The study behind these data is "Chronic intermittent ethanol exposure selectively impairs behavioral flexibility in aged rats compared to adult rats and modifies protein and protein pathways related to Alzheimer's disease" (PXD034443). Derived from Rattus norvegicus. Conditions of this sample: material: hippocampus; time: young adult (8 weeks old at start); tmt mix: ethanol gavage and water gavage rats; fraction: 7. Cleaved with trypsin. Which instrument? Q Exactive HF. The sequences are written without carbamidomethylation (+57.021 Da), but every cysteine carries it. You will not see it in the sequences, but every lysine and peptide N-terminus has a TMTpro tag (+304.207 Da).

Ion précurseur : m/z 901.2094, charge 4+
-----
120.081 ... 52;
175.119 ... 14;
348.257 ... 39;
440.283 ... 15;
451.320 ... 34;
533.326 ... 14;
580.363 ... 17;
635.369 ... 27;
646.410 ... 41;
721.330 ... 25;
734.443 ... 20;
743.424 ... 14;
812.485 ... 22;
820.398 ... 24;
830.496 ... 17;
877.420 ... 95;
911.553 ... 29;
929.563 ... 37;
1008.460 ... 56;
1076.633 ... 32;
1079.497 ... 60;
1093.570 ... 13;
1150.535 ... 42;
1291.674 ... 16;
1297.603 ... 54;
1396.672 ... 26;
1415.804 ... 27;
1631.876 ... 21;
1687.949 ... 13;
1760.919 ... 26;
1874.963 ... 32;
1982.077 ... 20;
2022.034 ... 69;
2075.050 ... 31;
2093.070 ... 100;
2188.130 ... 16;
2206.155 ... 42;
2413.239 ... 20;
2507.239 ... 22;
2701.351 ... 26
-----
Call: SKDVVDYSEENFAIVFAAMGVNMETAR (confidence 99%)
Precursor error: -0.1 ppm
Bond coverage: 15 of 26
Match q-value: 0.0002
Protein: V-type proton ATPase subunit B, brain isoform (Atp6v1b2, P62815)
Protein positions: 216-242
Species: Rattus norvegicus
Observed mass: 3600.808 Da
Order not fixed by the main ion series: S1-Y7, S8-E9, N22-A26
Labelled peaks: 120.081 = imm(F); 175.119 = y1; 721.330 = y6; 820.398 = y7; 877.420 = y8; 1008.460 = y9; 1079.497 = y10; 1150.535 = y11; 1297.603 = y12; 1396.672 = y13; 1415.804 = b7; 1631.876 = b9; 1760.919 = b10; 1874.963 = b11; 2022.034 = b12; 2075.050 = b13-18; 2093.070 = b13; 2188.130 = b14-18; 2206.155 = b14